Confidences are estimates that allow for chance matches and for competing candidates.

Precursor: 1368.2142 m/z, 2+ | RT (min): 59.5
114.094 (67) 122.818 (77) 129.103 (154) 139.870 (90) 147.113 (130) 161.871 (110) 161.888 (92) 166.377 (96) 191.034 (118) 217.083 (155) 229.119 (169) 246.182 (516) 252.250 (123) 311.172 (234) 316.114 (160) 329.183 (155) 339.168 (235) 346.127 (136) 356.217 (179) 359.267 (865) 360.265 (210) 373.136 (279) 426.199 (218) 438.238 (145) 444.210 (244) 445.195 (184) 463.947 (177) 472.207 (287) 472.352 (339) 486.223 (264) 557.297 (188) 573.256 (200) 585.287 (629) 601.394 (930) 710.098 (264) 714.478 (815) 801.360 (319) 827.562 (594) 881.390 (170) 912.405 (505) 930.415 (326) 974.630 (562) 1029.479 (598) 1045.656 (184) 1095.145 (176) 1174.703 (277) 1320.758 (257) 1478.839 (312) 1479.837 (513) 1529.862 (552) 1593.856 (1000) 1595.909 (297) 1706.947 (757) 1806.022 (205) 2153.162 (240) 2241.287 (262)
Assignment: LDEAGVTDEVLDSAM(ox)QAFLLEIIVK
Assignment confidence: 99%
Monoisotopic mass: 2734.3987 Da
Precursor mass error: +5.5 ppm
Cleavages seen: 18 of 24
Protein: Protein-tyrosine sulfotransferase 1 (TPST1, O60507)
Location: 124-148
Precursor neutral mass: 2734.414 Da
Order not fixed by the main ion series: L1-D2, E3-G5, T7-D8, S13-A14, M15-Q16
Assignments: 129.103 -> y1-H2O; 147.113 -> y1; 217.083 -> int(TD); 229.119 -> b2; 246.182 -> y2; 316.114 -> int(DEA); 329.183 -> int(AGVT); 346.127 -> int(TDE); 356.217 -> int(LLE); 359.267 -> y3; 373.136 -> int(DEAG); 445.195 -> int(VTDE); 472.352 -> y4; 486.223 -> b5; 557.297 -> a6; 585.287 -> b6; 601.394 -> y5; 714.478 -> y6; 801.360 -> b8; 827.562 -> y7; 912.405 -> b9-H2O; 930.415 -> b9; 974.630 -> y8; 1029.479 -> b10; 1045.656 -> y9; 1320.758 -> y11; 1478.839 -> y13; 1479.837 -> y13 isotope; 1529.862 -> y14-CH4SO; 1593.856 -> y14; 1706.947 -> y15; 1806.022 -> y16

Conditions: Derived from Homo sapiens. The protease here was trypsin. Precursors were fragmented using HCD.